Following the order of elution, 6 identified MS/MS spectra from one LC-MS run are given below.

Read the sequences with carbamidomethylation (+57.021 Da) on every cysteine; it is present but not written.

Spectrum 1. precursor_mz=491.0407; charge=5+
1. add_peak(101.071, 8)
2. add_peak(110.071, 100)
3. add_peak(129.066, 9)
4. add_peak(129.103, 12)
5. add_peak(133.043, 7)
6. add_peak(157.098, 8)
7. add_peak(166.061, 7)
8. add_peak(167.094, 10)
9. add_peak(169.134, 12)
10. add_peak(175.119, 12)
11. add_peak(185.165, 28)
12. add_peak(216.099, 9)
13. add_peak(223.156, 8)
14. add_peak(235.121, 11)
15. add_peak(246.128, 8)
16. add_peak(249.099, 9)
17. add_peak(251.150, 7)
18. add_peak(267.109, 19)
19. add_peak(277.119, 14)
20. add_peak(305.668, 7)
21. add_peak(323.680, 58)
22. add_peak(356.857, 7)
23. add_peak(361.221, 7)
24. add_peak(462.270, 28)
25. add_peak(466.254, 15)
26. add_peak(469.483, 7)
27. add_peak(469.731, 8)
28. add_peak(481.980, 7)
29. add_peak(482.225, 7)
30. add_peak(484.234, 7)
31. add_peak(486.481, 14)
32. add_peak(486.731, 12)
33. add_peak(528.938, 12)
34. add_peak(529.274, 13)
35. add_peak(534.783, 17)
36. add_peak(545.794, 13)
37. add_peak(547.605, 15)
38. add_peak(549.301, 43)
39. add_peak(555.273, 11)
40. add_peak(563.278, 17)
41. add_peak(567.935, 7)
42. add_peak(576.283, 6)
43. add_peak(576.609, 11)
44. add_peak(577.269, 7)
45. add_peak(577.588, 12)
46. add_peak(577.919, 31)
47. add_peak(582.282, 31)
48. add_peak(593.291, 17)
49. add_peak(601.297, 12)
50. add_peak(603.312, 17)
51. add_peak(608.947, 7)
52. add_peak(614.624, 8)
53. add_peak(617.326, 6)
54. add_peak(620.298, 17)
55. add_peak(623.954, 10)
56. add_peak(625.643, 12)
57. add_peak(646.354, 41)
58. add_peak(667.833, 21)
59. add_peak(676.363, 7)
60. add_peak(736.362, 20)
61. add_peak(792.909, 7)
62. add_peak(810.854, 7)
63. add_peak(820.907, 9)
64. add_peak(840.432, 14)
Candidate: NPVEHPHGGGNHQHIGHPSTVSR
ID confidence: fairly confident
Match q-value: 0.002 | Order not fixed by the main ion series: N1-H5, G8-Q13, H14-I15, G16-H17, V21-S22
Peak identities: Imm-H (110.071), y6 2+ (323.680), y5 (549.301), y6 (646.354), y4 (462.270), int EH (267.109), y17 3+ (593.291), y16 3+ (547.605), y8 (840.432), y10 2+ (545.794), y1 (175.119), y18 3+ (625.643), int HP (235.121), int EH-H2O (249.099), y16 2+ (820.907), Imm-Q (101.071), int HI-CO (223.156), int HI (251.150), y3 (361.221), b5 (577.269)

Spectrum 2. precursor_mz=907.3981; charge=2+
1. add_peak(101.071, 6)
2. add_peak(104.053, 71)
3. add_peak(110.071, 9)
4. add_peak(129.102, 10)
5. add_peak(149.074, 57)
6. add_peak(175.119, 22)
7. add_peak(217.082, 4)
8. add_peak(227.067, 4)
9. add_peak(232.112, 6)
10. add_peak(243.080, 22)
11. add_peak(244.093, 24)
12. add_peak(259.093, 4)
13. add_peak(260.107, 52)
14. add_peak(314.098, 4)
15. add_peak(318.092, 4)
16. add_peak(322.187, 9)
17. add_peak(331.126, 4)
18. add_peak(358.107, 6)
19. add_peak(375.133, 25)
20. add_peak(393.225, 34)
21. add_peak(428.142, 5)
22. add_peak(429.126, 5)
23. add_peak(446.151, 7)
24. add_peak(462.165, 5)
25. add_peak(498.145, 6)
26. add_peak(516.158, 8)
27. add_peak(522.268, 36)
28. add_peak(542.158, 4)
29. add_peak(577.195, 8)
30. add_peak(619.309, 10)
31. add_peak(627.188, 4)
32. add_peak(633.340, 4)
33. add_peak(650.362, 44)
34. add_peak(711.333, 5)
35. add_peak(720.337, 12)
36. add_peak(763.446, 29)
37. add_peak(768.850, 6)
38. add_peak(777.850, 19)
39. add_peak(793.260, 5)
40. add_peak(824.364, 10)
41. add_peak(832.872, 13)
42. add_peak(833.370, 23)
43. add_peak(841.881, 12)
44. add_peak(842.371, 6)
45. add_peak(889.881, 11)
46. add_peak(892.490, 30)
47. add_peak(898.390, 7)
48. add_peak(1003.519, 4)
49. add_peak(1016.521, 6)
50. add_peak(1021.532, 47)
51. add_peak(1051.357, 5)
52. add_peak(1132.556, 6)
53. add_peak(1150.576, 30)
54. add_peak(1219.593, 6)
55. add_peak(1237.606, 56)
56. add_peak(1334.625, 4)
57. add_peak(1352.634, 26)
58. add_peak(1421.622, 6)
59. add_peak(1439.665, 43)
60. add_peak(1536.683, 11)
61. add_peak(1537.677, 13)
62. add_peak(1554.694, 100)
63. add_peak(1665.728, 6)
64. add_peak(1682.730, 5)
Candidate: MQDSDSEEEIKEAFR
ID confidence: confident
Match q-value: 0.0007 | Order not fixed by the main ion series: none
Peak identities: y13 (1554.694), Imm-M (104.053), y10 (1237.606), b2 (260.107), y8 (1021.532), y5 (650.362), y12 (1439.665), y4 (522.268), y3 (393.225), y9 (1150.576), y7 (892.490), y6 (763.446), y11 (1352.634), b3 (375.133), int QD (244.093), y14-NH3 2+ (833.370), b2-NH3 (243.080), y1 (175.119), y13 2+ (777.850), y14-H2O 2+ (832.872), y13-NH3 (1537.677), y12 2+ (720.337), y14 2+ (841.881), y13-H2O (1536.683), y10 2+ (619.309), y2 (322.187), b5 (577.195), parent-H2O 2+ (898.390), int QDSD (446.151), y9-H2O (1132.556), b3-NH3 (358.107), y14-NH3 (1665.728), y10-H2O (1219.593), Imm-Q (101.071), a2 (232.112), y13-H2O 2+ (768.850), b4 (462.165), b9 (1051.357), b7 (793.260), y12-H2O 2+ (711.333), y11-H2O (1334.625), y8-H2O (1003.519), int SE (217.082), y5-NH3 (633.340), int QDS (331.126), int DSD (318.092), int EE (259.093)

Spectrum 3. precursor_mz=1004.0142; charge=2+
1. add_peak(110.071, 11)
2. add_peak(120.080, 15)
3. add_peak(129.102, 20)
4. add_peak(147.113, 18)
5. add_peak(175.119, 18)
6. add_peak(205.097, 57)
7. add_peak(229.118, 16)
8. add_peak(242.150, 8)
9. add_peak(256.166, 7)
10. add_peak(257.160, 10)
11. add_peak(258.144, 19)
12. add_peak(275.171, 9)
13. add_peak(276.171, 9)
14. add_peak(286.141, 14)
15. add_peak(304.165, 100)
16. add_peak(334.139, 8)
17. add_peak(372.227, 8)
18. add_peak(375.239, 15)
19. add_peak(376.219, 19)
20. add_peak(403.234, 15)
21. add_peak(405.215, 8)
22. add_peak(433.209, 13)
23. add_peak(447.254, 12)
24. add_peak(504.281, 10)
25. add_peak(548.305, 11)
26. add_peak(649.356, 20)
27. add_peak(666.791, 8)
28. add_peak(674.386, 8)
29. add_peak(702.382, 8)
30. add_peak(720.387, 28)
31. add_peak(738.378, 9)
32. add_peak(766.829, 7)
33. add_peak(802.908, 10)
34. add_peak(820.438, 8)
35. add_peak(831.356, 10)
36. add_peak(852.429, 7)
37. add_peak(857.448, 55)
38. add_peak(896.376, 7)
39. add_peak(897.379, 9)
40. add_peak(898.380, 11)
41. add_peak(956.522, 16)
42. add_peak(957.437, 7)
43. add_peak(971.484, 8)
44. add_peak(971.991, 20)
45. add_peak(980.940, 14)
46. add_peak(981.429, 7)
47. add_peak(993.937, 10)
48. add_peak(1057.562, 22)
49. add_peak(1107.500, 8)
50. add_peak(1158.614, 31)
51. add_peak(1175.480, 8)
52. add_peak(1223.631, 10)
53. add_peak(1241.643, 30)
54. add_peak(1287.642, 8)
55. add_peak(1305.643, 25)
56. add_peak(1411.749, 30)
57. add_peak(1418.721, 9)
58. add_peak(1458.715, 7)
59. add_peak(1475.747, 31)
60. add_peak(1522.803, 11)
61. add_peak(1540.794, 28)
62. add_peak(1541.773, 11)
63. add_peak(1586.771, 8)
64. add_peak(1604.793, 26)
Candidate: FGVVEGLM[+15.9949]TTVHATTATQK
ID confidence: confident
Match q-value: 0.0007 | Order not fixed by the main ion series: F1-G2
Peak identities: b3 (304.165), b2 (205.097), y8 (857.448), y14 (1475.747), y11 (1158.614), y12-CH4SO (1241.643), y14-CH4SO (1411.749), y7 (720.387), y15-CH4SO (1540.794), y15 (1604.793), y12 (1305.643), y10 (1057.562), y6 (649.356), y1-H2O (129.102), y3 (376.219), y2-NH3 (258.144), y1 (147.113), int VE (229.118), y9 (956.522), Imm-F (120.080), a4 (375.239), b4 (403.234), int VEG (286.141), y4 (447.254), y5 (548.305), Imm-H (110.071), y15 2+ (802.908), y2-H2O (257.160), y13 (1418.721), y14 2+ (738.378), a3 (276.171), y2 (275.171), b7 (702.382), y15-H2O (1586.771), a7 (674.386), y16-CH4SO 2+ (820.438), b12 (1287.642), int GVV (256.166), y16 2+ (852.429), y14-NH3 (1458.715)

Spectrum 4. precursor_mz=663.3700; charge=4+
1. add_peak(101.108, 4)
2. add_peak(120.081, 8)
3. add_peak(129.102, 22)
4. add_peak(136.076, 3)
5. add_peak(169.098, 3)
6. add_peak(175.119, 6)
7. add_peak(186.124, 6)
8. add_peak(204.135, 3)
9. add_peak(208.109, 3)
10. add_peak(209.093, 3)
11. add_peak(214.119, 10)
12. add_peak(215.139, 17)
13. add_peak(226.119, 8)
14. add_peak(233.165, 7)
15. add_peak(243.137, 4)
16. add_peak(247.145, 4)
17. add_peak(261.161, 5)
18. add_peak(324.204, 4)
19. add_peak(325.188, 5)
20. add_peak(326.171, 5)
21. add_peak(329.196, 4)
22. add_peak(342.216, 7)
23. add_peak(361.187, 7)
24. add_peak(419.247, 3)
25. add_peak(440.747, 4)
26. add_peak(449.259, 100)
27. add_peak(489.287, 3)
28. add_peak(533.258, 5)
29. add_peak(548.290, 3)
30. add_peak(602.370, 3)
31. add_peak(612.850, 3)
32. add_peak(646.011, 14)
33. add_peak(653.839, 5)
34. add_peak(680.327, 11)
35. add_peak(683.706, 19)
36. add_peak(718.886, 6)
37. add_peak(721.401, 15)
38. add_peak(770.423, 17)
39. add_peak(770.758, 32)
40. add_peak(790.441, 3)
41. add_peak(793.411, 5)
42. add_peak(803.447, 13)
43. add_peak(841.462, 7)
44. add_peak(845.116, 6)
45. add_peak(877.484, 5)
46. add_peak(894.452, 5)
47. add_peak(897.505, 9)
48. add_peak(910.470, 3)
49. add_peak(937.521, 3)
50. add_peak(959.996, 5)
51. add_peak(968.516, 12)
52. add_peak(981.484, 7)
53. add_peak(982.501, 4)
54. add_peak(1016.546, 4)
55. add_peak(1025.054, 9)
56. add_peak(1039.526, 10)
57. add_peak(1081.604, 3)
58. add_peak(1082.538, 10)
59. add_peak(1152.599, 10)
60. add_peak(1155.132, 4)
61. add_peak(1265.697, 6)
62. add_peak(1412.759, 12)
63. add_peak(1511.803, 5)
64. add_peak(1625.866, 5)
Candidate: KNVFIIGATNRPDVLDPAIMRPGR
ID confidence: fairly confident
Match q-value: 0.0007 | Order not fixed by the main ion series: G7-R11, P12-D13, V14-D16, P17-R21, P22-G23
Peak identities: y8 2+ (449.259), y21 3+ M+1 (770.758), y19 3+ (683.706), y21 3+ (770.423), y20 3+ (721.401), y18 3+ (646.011), y22 3+ (803.447), y18 2+ (968.516), int NV (214.119), y8 (897.505), y19 2+ (1025.054), Imm-F (120.081), b2-NH3 (226.119), y23 3+ (841.462), b3 (342.216), int FI-CO (233.165), int NVF (361.187), int NV-CO (186.124), y1 (175.119), y13 2+ (718.886), b3-NH3 (325.188), int LDP (326.171), y18-NH3 2+ (959.996), int FI (261.161), b16 2+ (877.484), int VF (247.145), b3-H2O (324.204), y8-NH3 2+ (440.747), y19-NH3 2+ (1016.546), y21 2+ (1155.132), y3 (329.196), a1 (101.108), b5 (602.370), int PA (169.098), y11 2+ (612.850), y20 2+ (1081.604), b4 (489.287)

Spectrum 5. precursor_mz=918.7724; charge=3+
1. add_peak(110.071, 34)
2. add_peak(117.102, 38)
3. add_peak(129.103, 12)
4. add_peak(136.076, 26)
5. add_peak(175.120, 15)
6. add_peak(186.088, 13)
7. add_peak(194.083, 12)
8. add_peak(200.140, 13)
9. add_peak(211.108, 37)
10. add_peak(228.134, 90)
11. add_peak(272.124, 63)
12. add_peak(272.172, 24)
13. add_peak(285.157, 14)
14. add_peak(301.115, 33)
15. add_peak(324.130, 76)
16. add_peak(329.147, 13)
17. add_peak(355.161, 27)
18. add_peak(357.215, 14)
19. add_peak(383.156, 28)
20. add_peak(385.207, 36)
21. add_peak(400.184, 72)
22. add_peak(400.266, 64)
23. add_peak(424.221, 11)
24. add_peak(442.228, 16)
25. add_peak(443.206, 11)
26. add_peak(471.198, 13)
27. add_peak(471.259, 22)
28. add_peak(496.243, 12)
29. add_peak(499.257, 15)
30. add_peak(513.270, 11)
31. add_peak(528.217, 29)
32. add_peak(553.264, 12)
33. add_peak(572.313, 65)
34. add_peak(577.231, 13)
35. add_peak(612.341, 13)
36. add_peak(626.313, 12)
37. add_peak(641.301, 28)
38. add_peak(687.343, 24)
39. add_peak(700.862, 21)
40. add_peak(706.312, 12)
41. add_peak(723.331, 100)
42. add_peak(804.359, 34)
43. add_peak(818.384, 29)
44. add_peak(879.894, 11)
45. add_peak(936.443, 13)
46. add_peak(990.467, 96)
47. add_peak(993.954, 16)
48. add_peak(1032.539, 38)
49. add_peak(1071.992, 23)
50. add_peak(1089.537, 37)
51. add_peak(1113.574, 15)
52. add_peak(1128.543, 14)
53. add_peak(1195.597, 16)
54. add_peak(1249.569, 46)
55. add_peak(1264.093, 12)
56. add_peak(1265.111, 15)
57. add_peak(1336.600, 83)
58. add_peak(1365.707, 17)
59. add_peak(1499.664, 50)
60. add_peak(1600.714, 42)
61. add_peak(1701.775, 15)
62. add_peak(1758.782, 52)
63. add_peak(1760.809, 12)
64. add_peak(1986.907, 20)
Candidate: VQGDVIGVDLGTTYSCVATMDGDKPR
ID confidence: confident
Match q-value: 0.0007 | Order not fixed by the main ion series: V1-Q2, G7-V8, A18-T19, G22-D23
Peak identities: y9 (990.467), b2 (228.134), y12 (1336.600), b4 (400.184), y5 (572.313), y3 (400.266), int GDV (272.124), y16 (1758.782), y13 (1499.664), y11 (1249.569), y14 (1600.714), y10 (1089.537), b2-NH3 (211.108), int GDVI (385.207), int QGD (301.115), y7 (818.384), b4-NH3 (383.156), Imm-Y (136.076), y6 (687.343), y2 (272.172), y20 2+ (1071.992), a5 (471.259), y18 (1986.907), y18 2+ (993.954), y1 (175.120), y15 (1701.775), b5 (499.257), b3 (285.157), y21 2+ (1128.543), a2 (200.140), int QG (186.088), y17 2+ (936.443), b6 (612.341), y24 2+ (1264.093), y16 2+ (879.894)

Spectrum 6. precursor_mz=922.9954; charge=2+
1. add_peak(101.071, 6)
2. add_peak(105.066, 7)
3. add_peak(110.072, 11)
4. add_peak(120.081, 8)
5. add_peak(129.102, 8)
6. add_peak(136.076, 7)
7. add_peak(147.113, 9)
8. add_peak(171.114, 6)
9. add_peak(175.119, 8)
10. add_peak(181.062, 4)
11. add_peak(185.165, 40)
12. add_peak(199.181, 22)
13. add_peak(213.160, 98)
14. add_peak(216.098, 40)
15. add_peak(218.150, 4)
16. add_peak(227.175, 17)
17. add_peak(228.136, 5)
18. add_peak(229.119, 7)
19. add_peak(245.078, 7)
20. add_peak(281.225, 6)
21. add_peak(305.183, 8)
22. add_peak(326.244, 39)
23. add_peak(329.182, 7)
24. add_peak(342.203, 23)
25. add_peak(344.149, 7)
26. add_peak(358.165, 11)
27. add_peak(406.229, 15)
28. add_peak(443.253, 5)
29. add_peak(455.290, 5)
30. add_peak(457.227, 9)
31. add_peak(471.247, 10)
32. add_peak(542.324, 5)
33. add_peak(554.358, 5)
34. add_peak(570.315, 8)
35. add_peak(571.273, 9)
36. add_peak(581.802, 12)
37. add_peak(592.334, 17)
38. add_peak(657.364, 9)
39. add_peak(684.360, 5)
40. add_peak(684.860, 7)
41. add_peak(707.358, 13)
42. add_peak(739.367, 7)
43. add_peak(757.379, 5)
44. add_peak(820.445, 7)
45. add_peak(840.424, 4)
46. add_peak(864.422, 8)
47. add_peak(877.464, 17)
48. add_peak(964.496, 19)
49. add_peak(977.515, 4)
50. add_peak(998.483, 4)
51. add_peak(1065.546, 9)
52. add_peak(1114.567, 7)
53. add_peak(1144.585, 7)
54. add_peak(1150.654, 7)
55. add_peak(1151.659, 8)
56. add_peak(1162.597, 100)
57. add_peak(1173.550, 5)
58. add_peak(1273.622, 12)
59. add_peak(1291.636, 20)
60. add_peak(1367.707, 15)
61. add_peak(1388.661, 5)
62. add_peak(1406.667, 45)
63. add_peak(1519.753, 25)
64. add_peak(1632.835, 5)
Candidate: VLLLDEPTSGLDSVTSAK
ID confidence: confident
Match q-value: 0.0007 | Order not fixed by the main ion series: V1-L2, S13-V14
Peak identities: y12 (1162.597), b2 (213.160), y14 (1406.667), a2 (185.165), b3 (326.244), y15 (1519.753), int LLD (342.203), int LL-CO (199.181), y13 (1291.636), y10 (964.496), y9 (877.464), y6 (592.334), int LL (227.175), y4 (406.229), y7 (707.358), y12 2+ (581.802), y13-H2O (1273.622), int LDE (358.165), int LLDE (471.247), y11 (1065.546), int PTSGLD (571.273), y1 (147.113), y3 (305.183), y1-H2O (129.102), y8 (820.445), int LD (229.119), y12-H2O (1144.585), int DE (245.078), int GL (171.114), b5 (554.358), y14-H2O (1388.661), y16 (1632.835), int LLLD (455.290), y2 (218.150)

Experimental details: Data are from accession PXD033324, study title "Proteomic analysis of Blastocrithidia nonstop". Cell pellets lysed in SDT buffer, FASP digestion with trypsin; nanoLC on C18 (100 min gradient) coupled to an Orbitrap Elite, data-dependent top 10 HCD MS/MS. Experimental condition: organism: Blastocrithidia nonstop; strain: p57; material: cells; extract: tryptic peptides (FASP). The digestion used trypsin. Spectra from LTQ Orbitrap Elite, fragmentation method HCD.